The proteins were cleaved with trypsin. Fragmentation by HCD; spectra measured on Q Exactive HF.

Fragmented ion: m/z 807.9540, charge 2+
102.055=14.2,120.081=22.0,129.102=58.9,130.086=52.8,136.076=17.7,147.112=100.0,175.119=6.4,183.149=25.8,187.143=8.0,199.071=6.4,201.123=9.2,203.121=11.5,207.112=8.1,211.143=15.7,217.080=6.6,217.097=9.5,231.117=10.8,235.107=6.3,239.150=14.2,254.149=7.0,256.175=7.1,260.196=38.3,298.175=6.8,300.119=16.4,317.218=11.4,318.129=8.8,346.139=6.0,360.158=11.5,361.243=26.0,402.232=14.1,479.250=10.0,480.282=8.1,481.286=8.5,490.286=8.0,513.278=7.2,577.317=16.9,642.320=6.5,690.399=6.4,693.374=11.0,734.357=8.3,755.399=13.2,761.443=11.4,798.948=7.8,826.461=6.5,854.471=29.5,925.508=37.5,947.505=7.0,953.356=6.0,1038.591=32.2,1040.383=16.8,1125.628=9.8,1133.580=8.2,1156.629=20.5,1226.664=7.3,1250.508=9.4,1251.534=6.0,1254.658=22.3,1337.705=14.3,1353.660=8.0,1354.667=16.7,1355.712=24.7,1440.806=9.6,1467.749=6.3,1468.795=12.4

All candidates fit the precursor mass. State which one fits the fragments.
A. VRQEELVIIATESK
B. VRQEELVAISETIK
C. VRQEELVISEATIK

Option B, VRQEELVAISETIK.

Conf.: very high
Matched peaks: 102.055 is immonium E | 129.102 is y1-H2O | 130.086 is y1-NH3 | 147.112 is y1 | 199.071 is internal SE-H2O | 201.123 is internal IS | 217.080 is internal SE | 239.150 is b2-NH3 | 256.175 is b2 | 260.196 is y2 | 300.119 is internal SET-H2O | 318.129 is internal SET | 361.243 is y3 | 490.286 is y4 | 513.278 is b4 | 577.317 is y5 | 642.320 is b5 | 690.399 is y6 | 755.399 is b6 | 761.443 is y7 | 798.948 is p-H2O 2+ | 854.471 is b7 | 925.508 is b8 | 1038.591 is b9 | 1125.628 is b10 | 1226.664 is a11 | 1254.658 is b11 | 1337.705 is b12-H2O | 1355.712 is b12 | 1440.806 is a13 | 1468.795 is b13